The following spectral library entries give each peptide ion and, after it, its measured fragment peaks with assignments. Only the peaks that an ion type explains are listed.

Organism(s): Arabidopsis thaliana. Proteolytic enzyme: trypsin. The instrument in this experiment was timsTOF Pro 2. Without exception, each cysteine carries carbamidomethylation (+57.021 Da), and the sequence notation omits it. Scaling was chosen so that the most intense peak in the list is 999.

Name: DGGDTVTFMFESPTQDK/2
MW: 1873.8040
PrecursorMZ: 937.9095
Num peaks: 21
262.145 153 y2
428.139 91 b5-H2O
446.157 374 b5
517.228 83 a6
527.209 836 b6-H2O
545.222 339 b6
588.299 378 y5
628.253 156 b7-H2O
646.270 165 b7
675.326 493 y6
775.323 334 b8-H2O
793.337 208 b8
804.373 313 y7
906.367 92 b9-H2O
929.400 156 precursor-NH3++
951.433 935 y8
1071.452 82 b10
1082.481 598 y9
1229.546 170 y10
1330.603 424 y11
1874.812 999 precursor
Estimated probability: 99%